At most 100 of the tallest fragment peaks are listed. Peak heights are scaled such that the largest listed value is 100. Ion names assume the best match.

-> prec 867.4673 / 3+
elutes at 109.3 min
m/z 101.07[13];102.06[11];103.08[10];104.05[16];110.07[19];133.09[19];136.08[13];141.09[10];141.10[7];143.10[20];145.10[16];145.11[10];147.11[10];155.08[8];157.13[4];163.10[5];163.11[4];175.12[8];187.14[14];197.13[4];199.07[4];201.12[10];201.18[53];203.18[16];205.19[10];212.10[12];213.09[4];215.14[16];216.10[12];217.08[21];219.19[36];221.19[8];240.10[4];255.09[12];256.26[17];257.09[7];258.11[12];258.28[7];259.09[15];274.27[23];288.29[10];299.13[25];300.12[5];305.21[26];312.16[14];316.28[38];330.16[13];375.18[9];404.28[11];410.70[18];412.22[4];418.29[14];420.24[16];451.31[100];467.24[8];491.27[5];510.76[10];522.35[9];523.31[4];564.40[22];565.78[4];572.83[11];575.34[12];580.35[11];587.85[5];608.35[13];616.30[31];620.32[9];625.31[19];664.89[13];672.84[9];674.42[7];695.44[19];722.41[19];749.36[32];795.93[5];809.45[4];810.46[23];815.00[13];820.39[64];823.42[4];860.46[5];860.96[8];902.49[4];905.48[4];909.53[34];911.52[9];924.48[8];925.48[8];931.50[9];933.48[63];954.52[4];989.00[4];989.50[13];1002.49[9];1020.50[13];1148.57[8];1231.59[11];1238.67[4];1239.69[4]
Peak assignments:
m/z 451.31: y(1) +K(+304.21)
m/z 564.40: y(2) +I
m/z 695.44: y(3) +M
m/z 810.46: y(4) +D
m/z 909.53: y(5) +V
m/z 1238.67: y(8) +DTI
m/z 420.24: b(1) +(+304.21)-D
m/z 491.27: b(2) +A
m/z 620.32: b(3) +E
m/z 749.36: b(4) +E
m/z 820.39: b(5) +A
m/z 933.48: b(6) +I
m/z 1020.50: b(7) +S
m/z 1148.57: b(8) +Q
m/z 1002.49: b(7)-H2O
m/z 1231.59: b(9)-H2O
m/z 905.48: a(6)
m/z 312.16: internal TID-H2O
m/z 330.16: internal TID
m/z 101.07: Q immonium
m/z 102.06: E immonium
m/z 104.05: M immonium
m/z 305.21: whole tag
Candidate: (+304.21)-DAEEAISQTIDTIVDMIK(+304.21) (high)
Modifications: an iTRAQ 8-plex tag on the N-terminus and an iTRAQ 8-plex tag on K18
Formula: C98[13C]14H190N26[15N]2O39S
Calculated monoisotopic mass: 2599.3876 Da
Precursor mass error: -2.9 ppm
Explained intensity: 37%
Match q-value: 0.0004
Species: Homo sapiens
Observed mass: 2599.380 Da

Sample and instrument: The sample originates from Homo sapiens. Recorded for this sample: material: uterosacral ligament connective tissue. Protease used: trypsin. Instrument used: Q Exactive.